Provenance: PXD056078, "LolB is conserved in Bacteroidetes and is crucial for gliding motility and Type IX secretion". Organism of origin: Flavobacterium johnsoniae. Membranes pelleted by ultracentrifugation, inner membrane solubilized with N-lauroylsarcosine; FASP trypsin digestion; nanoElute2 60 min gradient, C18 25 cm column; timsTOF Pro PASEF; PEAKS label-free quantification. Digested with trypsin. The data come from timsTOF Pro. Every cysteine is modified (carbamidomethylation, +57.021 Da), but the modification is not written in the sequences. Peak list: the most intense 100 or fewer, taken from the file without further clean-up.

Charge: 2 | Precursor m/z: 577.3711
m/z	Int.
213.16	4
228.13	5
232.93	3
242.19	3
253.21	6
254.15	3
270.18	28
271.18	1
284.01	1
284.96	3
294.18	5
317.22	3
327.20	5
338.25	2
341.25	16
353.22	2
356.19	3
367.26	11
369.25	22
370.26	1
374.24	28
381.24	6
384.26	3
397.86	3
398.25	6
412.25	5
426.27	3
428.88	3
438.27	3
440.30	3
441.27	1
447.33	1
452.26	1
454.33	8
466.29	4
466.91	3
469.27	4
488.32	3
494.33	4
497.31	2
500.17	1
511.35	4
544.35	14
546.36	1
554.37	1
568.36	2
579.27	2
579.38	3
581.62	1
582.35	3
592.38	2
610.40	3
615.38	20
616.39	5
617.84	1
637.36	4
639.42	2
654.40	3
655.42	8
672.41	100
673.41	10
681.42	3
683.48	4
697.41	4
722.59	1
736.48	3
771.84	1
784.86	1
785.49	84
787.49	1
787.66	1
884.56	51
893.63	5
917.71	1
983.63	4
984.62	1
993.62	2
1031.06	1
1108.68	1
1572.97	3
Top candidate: GLVVIGAGLGLGK
Confidence: firm, 99%
Alternatives: none
Formula: C53H96N14O14
Cleavages seen: 8 of 12
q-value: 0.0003
Taxon: Flavobacterium johnsoniae
Precursor neutral mass: 1152.728 Da
Peptide ends: one end was not made by the enzyme
Residues whose order the peaks leave open: G1-L2, G8-L9, L11-K13
Interpreted peaks:
213.16 → internal-LV
242.19 → a3+
270.18 → b3+
317.22 → y3+
369.25 → b4+
370.26 → b4+ M+1
374.24 → y4+
544.35 → y6+
568.36 → precursor-H2O++
592.38 → b7-H2O+
610.40 → b7+
615.38 → y7+
616.39 → y7+ M+1
672.41 → y8+
673.41 → y8+ M+1
785.49 → y9+
884.56 → y10+
983.63 → y11+